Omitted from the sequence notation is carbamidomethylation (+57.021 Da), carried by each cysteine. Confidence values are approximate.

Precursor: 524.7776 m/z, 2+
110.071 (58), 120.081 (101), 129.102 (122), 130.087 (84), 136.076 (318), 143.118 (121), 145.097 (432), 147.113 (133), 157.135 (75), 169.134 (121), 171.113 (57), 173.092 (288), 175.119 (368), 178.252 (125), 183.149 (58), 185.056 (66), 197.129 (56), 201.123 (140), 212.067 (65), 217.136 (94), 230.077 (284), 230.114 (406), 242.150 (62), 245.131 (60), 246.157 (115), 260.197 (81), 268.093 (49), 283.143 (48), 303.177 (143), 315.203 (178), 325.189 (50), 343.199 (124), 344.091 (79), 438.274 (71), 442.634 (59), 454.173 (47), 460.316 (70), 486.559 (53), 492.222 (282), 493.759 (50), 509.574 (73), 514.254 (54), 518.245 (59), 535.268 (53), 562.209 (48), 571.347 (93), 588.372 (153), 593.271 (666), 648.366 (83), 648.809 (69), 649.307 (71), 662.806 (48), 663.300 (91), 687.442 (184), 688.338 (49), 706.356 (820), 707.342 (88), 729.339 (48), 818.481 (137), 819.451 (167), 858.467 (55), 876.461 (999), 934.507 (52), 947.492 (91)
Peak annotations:
y1	175.119
y4	492.222
y5	593.271
y6	706.356
y8	876.461
y9	947.492
b2	173.092
b3	230.114
b4	343.199
y6-H2O	688.338
b4-H2O	325.189
b5-H2O	438.274
a2	145.097
a4	315.203
GL-CO internal	143.118
GL internal	171.113
AGL internal	242.150
Proposed sequence: TAGLLTGMER
Posterior probability: 99%
Modifications: none | Bonds covered: 7 of 9 | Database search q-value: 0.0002 | Observed mass: 1047.541 Da | Termini: one end was not made by the enzyme | Order not shown by the fragments: G7-E9

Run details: Species: Moorella thermoacetica ATCC 39073. The sample: strain: ATCC 39073. Digestion protease: trypsin. Instrument = Orbitrap Fusion Lumos; fragmentation = HCD.